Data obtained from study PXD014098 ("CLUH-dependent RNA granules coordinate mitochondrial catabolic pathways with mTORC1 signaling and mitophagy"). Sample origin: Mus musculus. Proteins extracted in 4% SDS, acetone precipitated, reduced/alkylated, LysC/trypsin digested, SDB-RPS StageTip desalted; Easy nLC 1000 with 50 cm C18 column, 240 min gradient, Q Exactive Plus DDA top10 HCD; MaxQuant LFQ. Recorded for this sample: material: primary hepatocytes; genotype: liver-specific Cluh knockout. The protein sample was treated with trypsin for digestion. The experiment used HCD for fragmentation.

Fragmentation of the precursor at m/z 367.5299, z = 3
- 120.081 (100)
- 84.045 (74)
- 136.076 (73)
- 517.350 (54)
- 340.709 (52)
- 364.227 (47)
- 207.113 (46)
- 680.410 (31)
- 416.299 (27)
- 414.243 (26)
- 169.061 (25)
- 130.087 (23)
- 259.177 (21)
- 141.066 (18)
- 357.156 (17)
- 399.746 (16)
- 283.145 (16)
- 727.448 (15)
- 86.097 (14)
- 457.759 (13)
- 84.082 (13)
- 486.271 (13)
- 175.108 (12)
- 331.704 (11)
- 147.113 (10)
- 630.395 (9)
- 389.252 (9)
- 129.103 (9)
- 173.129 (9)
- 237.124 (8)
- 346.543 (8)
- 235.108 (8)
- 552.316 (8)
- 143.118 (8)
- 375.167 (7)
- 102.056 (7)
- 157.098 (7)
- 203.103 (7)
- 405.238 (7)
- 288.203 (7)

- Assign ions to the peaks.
  y(1) 147.113, y(3) 416.299, y(4) 517.350, y(4) 2+ 259.177, y(5) 680.410, y(5) 2+ 340.709, y(6) 2+ 414.243, y(7) 2+ 457.759, y(8) 2+ 486.271, y(1)-H2O 129.103, y(1)-NH3 130.087, y(5)-H2O 2+ 331.704, y(6)-H2O 2+ 405.238, b(2)-H2O 169.061, a(1) 102.056, int(SF-CO) 207.113, int(SF) 235.108, Imm-E-H2O 84.045, Imm-K-NH3 84.082, Imm-L/I 86.097, Imm-F 120.081, Imm-Y 136.076

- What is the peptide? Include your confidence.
  EGSFYTLRK
Est. probability: 0.99
Other possibilities: none